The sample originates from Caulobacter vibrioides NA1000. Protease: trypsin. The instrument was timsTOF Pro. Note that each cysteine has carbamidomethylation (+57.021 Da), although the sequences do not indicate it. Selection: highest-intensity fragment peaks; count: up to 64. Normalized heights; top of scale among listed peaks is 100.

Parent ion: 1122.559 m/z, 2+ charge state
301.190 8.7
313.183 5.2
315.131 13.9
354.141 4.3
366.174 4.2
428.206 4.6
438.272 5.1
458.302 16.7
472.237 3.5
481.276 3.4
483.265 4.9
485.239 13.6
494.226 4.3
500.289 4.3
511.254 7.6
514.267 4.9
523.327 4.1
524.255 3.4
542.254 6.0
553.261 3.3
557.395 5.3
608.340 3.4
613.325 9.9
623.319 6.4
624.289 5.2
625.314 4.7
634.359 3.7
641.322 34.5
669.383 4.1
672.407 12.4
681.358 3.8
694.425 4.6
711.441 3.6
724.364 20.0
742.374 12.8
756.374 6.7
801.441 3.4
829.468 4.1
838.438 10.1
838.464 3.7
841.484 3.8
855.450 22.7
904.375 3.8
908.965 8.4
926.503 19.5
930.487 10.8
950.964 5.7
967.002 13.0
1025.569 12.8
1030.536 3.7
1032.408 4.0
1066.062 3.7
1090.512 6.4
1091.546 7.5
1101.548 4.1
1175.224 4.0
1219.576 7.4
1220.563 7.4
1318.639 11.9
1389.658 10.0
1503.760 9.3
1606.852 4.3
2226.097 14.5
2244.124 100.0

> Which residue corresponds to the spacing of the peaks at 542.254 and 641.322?
A gap of 99.068 fits valine (V), residue mass 99.068.

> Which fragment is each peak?
- precursor+, 2244.12
- b7+, 641.32
- b9+, 855.45
- b8-H2O+, 724.36
- b10+, 926.50
- y4+, 458.30
- b3+, 315.13
- b5+, 485.24
- b8+, 742.37
- b11+, 1025.57
- y6+, 672.41
- y11+, 1318.64
- y8+, 930.49
- b9-NH3+, 838.44
- y12+, 1389.66
- y17++, 908.97
- y10+, 1219.58
- b7-H2O+, 623.32
- y9+, 1090.51
- b6+, 542.25
- b7-NH3+, 624.29
- b4+, 428.21
- b6-H2O+, 524.26
- y7+, 801.44

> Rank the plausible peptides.
DAQLGGVTLAVECEEDVGLIR
Est. probability: 0.99

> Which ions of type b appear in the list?
b3, b4, b5, b6, b7, b8, b9, b10 and b11.

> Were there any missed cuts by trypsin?
None.

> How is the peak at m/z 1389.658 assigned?
Peak m/z 1389.658 -> y12+: the last 12 residues (AVECEEDVGLIR), charge 1+.

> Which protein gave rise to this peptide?
Sensor protein DivL (divL, Q9RQQ9), residues 631 to 651.